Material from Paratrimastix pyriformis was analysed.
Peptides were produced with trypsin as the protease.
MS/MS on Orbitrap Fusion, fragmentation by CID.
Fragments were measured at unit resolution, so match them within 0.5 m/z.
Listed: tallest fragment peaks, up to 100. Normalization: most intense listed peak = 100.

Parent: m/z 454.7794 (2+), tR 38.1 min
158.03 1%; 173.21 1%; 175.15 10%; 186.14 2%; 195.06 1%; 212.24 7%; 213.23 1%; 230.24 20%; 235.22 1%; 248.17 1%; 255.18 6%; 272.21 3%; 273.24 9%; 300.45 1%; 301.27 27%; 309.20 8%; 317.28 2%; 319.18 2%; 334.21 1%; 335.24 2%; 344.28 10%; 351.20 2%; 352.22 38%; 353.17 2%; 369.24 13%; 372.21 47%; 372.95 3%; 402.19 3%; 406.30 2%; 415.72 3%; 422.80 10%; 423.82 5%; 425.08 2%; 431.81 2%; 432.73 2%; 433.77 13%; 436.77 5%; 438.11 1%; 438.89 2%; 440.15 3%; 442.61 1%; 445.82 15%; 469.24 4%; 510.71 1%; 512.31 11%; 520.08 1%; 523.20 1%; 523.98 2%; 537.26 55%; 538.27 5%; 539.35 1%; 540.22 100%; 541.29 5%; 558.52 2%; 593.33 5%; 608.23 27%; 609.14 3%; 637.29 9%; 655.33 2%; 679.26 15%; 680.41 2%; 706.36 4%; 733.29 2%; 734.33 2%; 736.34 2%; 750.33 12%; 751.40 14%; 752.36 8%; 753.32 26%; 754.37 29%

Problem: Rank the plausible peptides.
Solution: (+229.16)-AAPAPPR [0.99]

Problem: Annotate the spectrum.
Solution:
mz,ion
540.22,b4
537.26,y5
372.21,b2
352.22,y3-NH3
301.27,b1
608.23,y6
445.82,precursor-H2O++
369.24,y3
512.31,a4
344.28,a2
175.15,y1
273.24,a1
637.29,b5
255.18,y2-NH3
541.29,b4 13C
538.27,y5 13C
469.24,b3
706.36,a6
440.15,y4
272.21,y2
609.14,y6 13C
734.33,b6
353.17,y3-NH3 13C